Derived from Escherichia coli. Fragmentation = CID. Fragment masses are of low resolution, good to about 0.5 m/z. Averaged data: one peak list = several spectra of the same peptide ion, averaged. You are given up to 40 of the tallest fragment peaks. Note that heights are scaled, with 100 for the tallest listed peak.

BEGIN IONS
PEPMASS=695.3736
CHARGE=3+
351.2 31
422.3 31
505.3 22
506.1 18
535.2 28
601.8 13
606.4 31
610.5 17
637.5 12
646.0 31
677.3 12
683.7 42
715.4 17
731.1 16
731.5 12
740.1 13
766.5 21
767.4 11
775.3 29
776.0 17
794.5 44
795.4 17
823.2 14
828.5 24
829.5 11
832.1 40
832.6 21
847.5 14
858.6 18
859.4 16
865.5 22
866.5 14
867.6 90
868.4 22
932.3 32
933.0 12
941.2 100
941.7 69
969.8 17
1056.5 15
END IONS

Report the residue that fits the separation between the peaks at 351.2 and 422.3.
Gap 71.1: alanine (A), residue mass 71.0.

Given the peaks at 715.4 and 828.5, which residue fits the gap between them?
That is a gap of 113.1, so it matches leucine or isoleucine (L/I) (residue mass 113.1).

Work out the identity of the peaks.
y3 +FGK 351.2 | y4 +A 422.3 | y6 +AI 606.4 | y8 +TS 794.5 | y9 +A 865.5 | b4 505.3 | b6 +PL 715.4 | b7 +L 828.5 | b9 +LD 1056.5 | b10^2+ +Y 610.5 | b11^2+ +A 646.0 | b13^2+ +TS 740.1 | b14^2+ +A 775.3 | b15^2+ +I 832.1 | b16^2+ +A 867.6 | b17^2+ +F 941.2 | y9-18 847.5 | b13-18^2+ 731.1 | b14-18^2+ 766.5 | b15-18^2+ 823.2 | b16-18^2+ 858.6 | b18^2+ or y18-18^2+ 969.8 | y8 iso1 795.4 | b7 iso1 829.5 | y9 iso1 866.5

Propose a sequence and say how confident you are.
1. KDNFPLLLDYATSAIAFGK (99%)

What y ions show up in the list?
y3, y4, y6, y8 and y9.

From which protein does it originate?
Hydroxycarboxylate dehydrogenase B (hcxB, P30178), residues 172 to 190.